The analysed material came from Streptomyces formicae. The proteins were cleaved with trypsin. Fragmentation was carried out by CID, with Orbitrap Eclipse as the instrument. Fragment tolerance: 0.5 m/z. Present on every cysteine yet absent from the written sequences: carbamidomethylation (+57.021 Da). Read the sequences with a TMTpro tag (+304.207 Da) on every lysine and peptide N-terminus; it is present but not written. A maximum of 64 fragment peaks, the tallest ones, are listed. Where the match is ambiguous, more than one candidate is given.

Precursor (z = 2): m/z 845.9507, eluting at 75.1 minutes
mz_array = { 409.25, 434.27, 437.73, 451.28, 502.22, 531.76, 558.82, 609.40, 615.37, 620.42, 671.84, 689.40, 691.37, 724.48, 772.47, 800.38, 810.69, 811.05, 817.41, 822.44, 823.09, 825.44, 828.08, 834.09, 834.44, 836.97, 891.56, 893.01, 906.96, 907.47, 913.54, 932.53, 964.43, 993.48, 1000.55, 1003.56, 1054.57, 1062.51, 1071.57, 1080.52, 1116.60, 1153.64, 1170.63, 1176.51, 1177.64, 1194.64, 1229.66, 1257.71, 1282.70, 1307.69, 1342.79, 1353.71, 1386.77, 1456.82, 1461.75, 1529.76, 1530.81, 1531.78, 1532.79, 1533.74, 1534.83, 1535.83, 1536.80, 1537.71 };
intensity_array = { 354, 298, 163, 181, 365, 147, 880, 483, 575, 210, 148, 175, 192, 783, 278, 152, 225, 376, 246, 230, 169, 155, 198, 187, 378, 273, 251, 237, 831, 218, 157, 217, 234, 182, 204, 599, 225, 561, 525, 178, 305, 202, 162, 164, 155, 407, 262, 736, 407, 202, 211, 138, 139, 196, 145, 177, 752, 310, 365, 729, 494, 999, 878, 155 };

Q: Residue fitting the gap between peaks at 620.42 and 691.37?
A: Subtraction gives 70.95, which matches the residue mass of alanine (A) (71.04).

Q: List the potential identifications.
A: ESVASLYVEAYR
Confidence: 99%

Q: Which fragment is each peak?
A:
y3 409.25
y6 800.38
y7 913.54
y8 1000.55
y9 1071.57
y10 1170.63
y11 1257.71
b1 434.27
b3 620.42
b4 691.37
b6 891.56
b7 1054.57
b8 1153.64
b9 1282.70
b10 1353.71
precursor-18^2 836.97

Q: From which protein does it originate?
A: Putative integral membrane protein (KY5_4295c, A0A291QCX0), residues 19 to 30.

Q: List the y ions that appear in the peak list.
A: y3, y6, y7, y8, y9, y10 and y11.